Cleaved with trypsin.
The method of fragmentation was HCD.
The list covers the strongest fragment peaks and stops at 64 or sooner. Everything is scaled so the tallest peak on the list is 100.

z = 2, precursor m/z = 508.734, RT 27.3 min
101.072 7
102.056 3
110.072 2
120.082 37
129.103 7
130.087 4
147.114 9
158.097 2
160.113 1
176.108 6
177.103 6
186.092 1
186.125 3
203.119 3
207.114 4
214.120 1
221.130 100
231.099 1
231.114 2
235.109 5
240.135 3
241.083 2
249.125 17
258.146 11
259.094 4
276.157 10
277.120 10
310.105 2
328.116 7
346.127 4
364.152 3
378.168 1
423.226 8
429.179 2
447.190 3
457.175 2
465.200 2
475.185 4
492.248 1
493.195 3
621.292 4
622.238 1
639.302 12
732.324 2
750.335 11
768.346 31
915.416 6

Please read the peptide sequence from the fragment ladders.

The precursor at m/z 508.734 with charge 2+ has a neutral mass of 1015.453 Da.

The y series is read from the C-terminus and starts from water plus a proton (19.018):
y1 147.114: +128.096 = K
y2 276.157: +129.043 = tentatively E
y3 423.226: +147.069 = F
y5 639.302: +216.076 = a gap (could be D + T, or E + S, in either order)
y6 768.346: +129.044 = E
y7 915.416: +147.070 = F
Taking the last y ion from MH+ leaves 101.04 = T

b ions, from the N-terminus, starting at a proton (1.007):
b2 249.125: +248.118 = a gap (could be F + T, in either order)
b3 378.168: +129.043 = E

Putting the steps together: TFE{216.076}F{129.043}K. This is not a full sequence.

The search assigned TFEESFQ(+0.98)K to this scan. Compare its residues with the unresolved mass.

216.076: ES, 216.075 by calculation
129.043: Q(+0.98), 129.043 by calculation
Calculated mass 1015.450 Da; observed 1015.453 Da.

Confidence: confident, 99%
Annotated peaks: 147.114 y1 | 276.157 y2 | 423.226 y3 | 639.302 y5 | 768.346 y6 | 915.416 y7 | 249.125 b2 | 378.168 b3 | 129.103 y1-H2O | 130.087 y1-NH3 | 258.146 y2-H2O | 492.248 y4-H2O | 621.292 y5-H2O | 750.335 y6-H2O | 231.114 b2-H2O | 221.130 a2 | 207.114 internal SF-CO | 231.099 internal EE-CO | 235.109 internal SF | 241.083 internal EE-H2O | 259.094 internal EE | 277.120 internal FE | 328.116 internal EES-H2O | 346.127 internal EES | 364.152 internal ESF | 493.195 internal FEES | 102.056 Imm-E | 120.082 Imm-F